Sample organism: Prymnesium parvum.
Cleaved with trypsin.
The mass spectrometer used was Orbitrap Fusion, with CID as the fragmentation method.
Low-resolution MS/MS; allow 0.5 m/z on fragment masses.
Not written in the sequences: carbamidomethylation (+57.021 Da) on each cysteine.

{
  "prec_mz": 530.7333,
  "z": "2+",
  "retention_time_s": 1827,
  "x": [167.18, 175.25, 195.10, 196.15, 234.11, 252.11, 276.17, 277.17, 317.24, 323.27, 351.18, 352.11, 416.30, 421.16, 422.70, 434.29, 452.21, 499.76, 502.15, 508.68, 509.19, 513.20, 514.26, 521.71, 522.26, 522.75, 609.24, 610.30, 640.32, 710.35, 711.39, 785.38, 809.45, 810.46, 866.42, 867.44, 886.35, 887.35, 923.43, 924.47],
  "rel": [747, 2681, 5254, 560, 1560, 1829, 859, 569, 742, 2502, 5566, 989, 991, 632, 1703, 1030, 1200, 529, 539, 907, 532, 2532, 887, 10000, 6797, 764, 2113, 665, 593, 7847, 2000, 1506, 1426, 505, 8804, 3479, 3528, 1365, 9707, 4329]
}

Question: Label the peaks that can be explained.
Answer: 175.25 y1 +R | 421.16 y3 +MD | 609.24 y5 +GM | 710.35 y6 +T | 809.45 y7 +V | 866.42 y8 +G | 923.43 y9 +G | 195.10 b2 +HG | 252.11 b3 +G | 351.18 b4 +V | 452.21 b5 +T | 509.19 b6 +G | 640.32 b7 +M | 886.35 b9 +MD | 234.11 b3-H2O | 167.18 a2 | 323.27 a4 | 521.71 precursor-H2O++ | 352.11 b4 13C | 610.30 y5 13C | 711.39 y6 13C | 810.46 y7 13C | 867.44 y8 13C | 887.35 b9 13C | 924.47 y9 13C

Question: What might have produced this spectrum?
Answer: HGGVTGMMDR
Conf.: 0.99

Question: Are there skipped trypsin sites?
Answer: No.

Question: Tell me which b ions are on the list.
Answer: b2, b3, b4, b5, b6, b7 and b9.

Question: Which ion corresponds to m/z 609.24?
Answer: The ion observed at m/z 609.24 is y5. It represents the last 5 residues (GMMDR), charge 1+.

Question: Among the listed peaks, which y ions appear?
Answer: y1, y3, y5, y6, y7, y8 and y9.